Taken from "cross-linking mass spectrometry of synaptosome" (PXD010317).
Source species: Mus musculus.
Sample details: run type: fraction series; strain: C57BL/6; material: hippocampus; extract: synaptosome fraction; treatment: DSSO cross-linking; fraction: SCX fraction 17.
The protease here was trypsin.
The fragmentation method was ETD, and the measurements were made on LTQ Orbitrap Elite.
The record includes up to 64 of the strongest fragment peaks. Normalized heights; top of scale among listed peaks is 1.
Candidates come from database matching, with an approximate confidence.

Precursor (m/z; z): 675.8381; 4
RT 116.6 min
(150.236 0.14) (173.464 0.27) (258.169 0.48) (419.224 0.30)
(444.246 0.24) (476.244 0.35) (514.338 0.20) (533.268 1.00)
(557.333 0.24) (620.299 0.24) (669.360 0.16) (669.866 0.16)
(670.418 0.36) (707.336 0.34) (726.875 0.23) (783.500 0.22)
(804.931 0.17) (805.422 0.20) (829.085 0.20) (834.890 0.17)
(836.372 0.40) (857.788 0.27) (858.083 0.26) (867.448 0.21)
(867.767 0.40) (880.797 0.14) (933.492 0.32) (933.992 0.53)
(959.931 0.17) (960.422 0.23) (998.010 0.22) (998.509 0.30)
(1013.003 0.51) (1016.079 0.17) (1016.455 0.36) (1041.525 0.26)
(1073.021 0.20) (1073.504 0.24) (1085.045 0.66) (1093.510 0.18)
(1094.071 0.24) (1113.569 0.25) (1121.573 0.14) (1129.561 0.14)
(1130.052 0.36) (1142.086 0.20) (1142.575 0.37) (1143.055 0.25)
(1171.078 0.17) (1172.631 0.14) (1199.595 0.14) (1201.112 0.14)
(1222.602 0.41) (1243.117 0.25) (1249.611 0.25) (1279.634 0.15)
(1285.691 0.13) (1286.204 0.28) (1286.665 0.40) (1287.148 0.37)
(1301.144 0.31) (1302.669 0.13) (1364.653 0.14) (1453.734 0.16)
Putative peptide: LSSGGGGSSETVGRDDSTNHLLLWRV
Probability correct: 99%
Modifications: none; Molecular formula: C113H182N36O41; Precursor error: -1.1 ppm; Share of listed intensity explained: 56%; Bonds covered: 15 of 25; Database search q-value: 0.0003; Source protein: Rho guanine nucleotide exchange factor 17 (Arhgef17, Q80U35); Residues: 2032-2057; Protein's organism: Mus musculus; Neutral mass: 2699.323 Da; Order not shown by the fragments: L1-G5, T11-G13, D16-H20
Annotation: {"258.169": "z2", "419.224": "c5", "444.246": "z3", "476.244": "c6", "533.268": "c7", "557.333": "z4", "620.299": "c8", "669.360": "z11^2", "669.866": "z11^2 M+1", "670.418": "z5", "707.336": "c9", "726.875": "z12^2", "783.500": "z6", "804.931": "z13^2", "836.372": "c10", "867.448": "c25^3", "933.492": "z16^2", "933.992": "z16^2 M+1", "959.931": "c20^2", "998.010": "z17^2", "998.509": "z17^2 M+1", "1016.455": "c21^2", "1041.525": "z18^2", "1073.021": "c22^2", "1085.045": "z19^2", "1093.510": "c13", "1113.569": "z20^2", "1129.561": "c23^2", "1142.086": "z21^2", "1222.602": "c24^2", "1249.611": "c14", "1364.653": "c15"}